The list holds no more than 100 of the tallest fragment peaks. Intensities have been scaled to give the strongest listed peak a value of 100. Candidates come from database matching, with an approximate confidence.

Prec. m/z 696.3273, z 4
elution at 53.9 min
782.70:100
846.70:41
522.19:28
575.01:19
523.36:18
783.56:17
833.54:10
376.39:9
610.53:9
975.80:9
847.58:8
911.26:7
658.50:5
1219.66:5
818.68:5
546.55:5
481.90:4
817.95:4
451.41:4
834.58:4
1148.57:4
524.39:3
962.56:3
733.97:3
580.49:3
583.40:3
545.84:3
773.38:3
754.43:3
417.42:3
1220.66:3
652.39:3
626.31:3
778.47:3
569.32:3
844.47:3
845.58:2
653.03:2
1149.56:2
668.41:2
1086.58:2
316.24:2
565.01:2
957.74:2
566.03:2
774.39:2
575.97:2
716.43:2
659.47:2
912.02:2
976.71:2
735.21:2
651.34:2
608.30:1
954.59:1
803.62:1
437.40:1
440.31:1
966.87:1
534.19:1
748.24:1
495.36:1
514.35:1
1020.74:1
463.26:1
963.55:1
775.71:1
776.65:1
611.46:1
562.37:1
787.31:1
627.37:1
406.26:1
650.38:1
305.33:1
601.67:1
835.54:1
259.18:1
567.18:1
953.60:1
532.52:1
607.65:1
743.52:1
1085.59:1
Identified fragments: b(1) (376.39), y(1) (451.41), y(9)^3 (522.19), b(7)^2 (575.01), y(2) (580.49), b(8)^2 (610.53), y(7)^2 (652.39), a(3) (658.50), b(3)-H2O (668.41), y(8)^2 (733.97), y(9)^2 (782.70), y(10)^2 (817.95), b(4) (833.54), b(4) 13C (834.58), y(11)^2 (846.70), y(12)^2 (911.26), b(5) (962.56), b(5) 13C (963.55), y(13)^2 (975.80), b(7) (1148.57), b(7) 13C (1149.56), b(8) (1219.66), b(8) 13C (1220.66)
Best match: (itraq8)-AFYM(ox)EEGAPYC(cam)ERDYEK(itraq8)
Conf.: very high, 99%
Chemical formula: C109[13C]14H180N28[15N]2O39S2; Mass error: -2.7 ppm; Bond coverage: 10 of 16; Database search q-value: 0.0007; Source protein: PDZ and LIM domain protein 7 (Pdlim7, Q9Z1Z9); Stretches of unproven order: F2-M4, C11-Y15

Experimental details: The sample material stems from Rattus rattus. Recorded for this sample: material: INS-1E insulinoma cells; strain: INS-1E. Proteolysis was carried out with trypsin. Fragmentation was carried out by CID, with LTQ Orbitrap Velos as the instrument. Low-resolution MS/MS; allow 0.5 m/z on fragment masses.